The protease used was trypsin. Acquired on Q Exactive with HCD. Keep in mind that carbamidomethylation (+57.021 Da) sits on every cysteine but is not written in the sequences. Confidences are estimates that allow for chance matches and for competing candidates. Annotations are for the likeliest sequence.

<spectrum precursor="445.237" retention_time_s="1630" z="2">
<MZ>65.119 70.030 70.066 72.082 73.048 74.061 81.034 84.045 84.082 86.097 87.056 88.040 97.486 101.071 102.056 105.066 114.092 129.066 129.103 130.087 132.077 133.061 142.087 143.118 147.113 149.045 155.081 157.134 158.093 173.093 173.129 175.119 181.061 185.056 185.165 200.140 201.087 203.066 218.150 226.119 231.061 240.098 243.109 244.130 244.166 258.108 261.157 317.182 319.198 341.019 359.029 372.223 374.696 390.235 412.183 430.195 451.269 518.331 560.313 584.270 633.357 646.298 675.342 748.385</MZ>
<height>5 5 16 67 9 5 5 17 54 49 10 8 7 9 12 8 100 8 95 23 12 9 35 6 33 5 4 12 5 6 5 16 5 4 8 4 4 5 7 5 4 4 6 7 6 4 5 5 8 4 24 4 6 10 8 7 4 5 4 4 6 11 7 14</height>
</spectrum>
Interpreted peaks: 147.113 (y1), 218.150 (y2), 319.198 (y3), 390.235 (y4), 518.331 (y5), 633.357 (y6), 317.182 (y6 2+), 748.385 (y7), 374.696 (y7 2+), 142.087 (b1), 129.103 (y1-H2O), 130.087 (y1-NH3), 200.140 (y2-H2O), 372.223 (y4-H2O), 114.092 (a1), 226.119 (int(ATA-H2O)), 244.130 (int(ATA)), 430.195 (int(DDKA)), 72.082 (imm(V)), 74.061 (imm(T)), 84.082 (imm(K-NH3)), 88.040 (imm(D))
Candidate sequences:
- (ac)-VDDKATAK: almost certain
Molecular formula: C37H64N10O15 | Share of listed intensity explained: 59% | Precursor neutral mass: 888.459 Da